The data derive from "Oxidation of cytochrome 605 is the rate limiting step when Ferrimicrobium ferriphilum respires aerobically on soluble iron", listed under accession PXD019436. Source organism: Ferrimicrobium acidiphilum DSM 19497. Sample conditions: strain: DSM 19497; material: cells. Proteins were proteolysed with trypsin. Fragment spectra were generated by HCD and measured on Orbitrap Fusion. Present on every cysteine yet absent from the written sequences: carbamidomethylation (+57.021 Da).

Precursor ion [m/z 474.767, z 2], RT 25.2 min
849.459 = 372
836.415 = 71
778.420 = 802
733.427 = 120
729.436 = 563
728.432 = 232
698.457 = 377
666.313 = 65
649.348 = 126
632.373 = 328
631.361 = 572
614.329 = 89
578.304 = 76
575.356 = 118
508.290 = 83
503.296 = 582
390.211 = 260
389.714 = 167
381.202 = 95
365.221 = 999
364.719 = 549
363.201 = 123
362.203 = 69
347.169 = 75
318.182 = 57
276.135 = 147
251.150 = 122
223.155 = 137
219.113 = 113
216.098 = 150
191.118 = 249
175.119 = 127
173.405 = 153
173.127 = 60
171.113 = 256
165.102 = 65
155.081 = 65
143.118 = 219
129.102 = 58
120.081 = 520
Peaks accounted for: 175.119: y1 +R, 390.211: y3 +SQ, 503.296: y4 +L, 631.361: y5 +Q, 778.420: y6 +F, 389.714: y6++, 849.459: y7 +A, 171.113: b2 +VA, 318.182: b3 +F, 614.329: y5-NH3, 381.202: y6-NH3++, 143.118: a2, 191.118: AF-CO internal, 216.098: SQ internal, 219.113: AF internal, 276.135: FQ internal, 347.169: AFQ internal, 120.081: immonium F
Potential peptides:
1) VAFQLSQR (prob. 99%)
Calculated mass: 947.5189 Da | Matched intensity: 52% | Bonds covered: 6 of 7 | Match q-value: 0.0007 | From protein: Depupylase (dop, A0A0D8FXJ8) | Protein positions: 196-203 | Taxon: Ferrimicrobium acidiphilum | Neutral mass: 947.519 Da | Order not fixed by the main ion series: S6-Q7